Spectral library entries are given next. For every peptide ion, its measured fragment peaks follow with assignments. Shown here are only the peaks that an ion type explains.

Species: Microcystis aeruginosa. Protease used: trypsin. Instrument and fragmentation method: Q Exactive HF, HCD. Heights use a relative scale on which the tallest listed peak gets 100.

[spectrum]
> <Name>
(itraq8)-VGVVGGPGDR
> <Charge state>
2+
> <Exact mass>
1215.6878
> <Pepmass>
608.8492
# m/z	Intensität	Zuordnung
175.119	100	y1
813.421	57	y9
404.278	39	b1
558.263	23	y6
461.299	19	b2
657.332	17	y7
427.194	16	y4-NH3
560.367	16	b3
158.092	14	y1-NH3
376.287	10	a1
541.238	10	y6-NH3
484.214	9	y5-NH3
532.375	9	a3
270.108	9	PGD internal
112.087	8	immonium R-NH3
444.219	7	y4
659.434	7	b4
272.134	6	y2-H2O
Confidence: very high

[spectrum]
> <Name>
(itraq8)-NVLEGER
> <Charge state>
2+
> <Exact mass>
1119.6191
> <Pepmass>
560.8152
# m/z	Intensität	Zuordnung
175.119	100	y1
419.251	61	b1
361.182	52	y3
518.321	35	b2
158.092	22	y1-NH3
603.310	19	y5
702.375	18	y6
490.325	15	a2
631.404	15	b3
112.087	14	immonium R-NH3
344.156	13	y3-NH3
552.300	10	precursor-NH3²⁺
490.224	9	y4
102.055	9	immonium E
760.446	8	b4
473.199	6	y4-NH3
Confidence: high

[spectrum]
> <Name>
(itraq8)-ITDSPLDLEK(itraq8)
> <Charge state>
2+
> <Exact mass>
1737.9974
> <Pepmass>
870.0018
# m/z	Intensität	Zuordnung
418.294	100	b1
451.315	66	y1
634.368	51	b3
305.209	51	whole tag
693.442	25	y3
390.299	21	a1
721.399	21	b4
1046.564	21	b7
326.171	17	PLD internal
1105.636	12	y7
519.341	12	b2
580.359	12	y2
703.387	12	b4-H2O
1018.610	10	y6
1321.718	10	y9
808.469	8	y4
501.331	8	b2-H2O
1288.696	6	b9
413.201	5	DSPL internal
616.361	5	b3-H2O
931.539	5	b6
562.344	5	y2-H2O
Confidence: very high

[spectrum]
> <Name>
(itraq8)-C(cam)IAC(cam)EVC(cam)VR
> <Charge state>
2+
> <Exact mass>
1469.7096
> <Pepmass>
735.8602
# m/z	Intensität	Zuordnung
175.119	100	y1
465.241	67	b1
893.396	52	y7
1006.479	45	y8
533.285	40	y4
133.043	37	immonium C(cam)
938.434	25	b5
822.361	24	y6
158.092	22	y1-NH3
649.363	21	b3
417.191	20	y3-NH3
578.324	18	b2
437.246	17	a1
662.327	15	y5
274.187	14	y2
257.160	12	y2-NH3
434.215	12	y3
389.151	11	C(cam)EV internal
112.087	11	immonium R-NH3
1037.498	9	b6
361.117	9	AC(cam)E internal
Confidence: very high